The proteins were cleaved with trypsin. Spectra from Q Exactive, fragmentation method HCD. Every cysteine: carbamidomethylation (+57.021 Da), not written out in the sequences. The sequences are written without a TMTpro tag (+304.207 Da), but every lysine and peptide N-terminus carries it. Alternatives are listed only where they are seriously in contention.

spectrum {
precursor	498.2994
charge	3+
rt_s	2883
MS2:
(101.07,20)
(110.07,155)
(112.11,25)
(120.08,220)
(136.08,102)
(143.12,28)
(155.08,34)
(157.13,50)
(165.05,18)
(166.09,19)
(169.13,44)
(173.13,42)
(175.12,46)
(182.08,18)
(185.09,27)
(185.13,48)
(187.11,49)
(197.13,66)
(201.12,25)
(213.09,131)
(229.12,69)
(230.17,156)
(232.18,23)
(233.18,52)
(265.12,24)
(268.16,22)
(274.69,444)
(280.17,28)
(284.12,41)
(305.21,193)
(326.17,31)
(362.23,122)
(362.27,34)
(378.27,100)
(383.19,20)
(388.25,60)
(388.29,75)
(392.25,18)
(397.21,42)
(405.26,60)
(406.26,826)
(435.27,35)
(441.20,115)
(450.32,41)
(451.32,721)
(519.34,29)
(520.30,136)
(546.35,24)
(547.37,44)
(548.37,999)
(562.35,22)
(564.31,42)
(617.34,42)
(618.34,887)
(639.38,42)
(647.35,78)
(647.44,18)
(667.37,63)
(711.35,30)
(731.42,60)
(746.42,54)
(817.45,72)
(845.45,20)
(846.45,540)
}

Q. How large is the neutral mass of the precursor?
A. The value is 1491.876 Da, the product of (m/z − 1.00728) and 3.

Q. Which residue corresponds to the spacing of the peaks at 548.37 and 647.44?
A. Gap: 99.07 | Match: valine (V) | Residue mass: 99.07

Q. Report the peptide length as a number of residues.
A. Length: 8 residues.

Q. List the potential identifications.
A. TPDIDVPK [very strong]

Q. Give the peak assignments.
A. 169.13 VP-CO internal, 185.09 PD-CO internal, 197.13 VP internal, 201.12 DI-CO internal, 213.09 PD internal, 229.12 DI internal, 274.69 y2 2+, 305.21 tag ion, 326.17 PDI internal, 378.27 a1, 406.26 b1, 441.20 PDID internal, 451.32 y1, 548.37 y2, 618.34 b3, 647.44 y3, 731.42 b4, 846.45 b5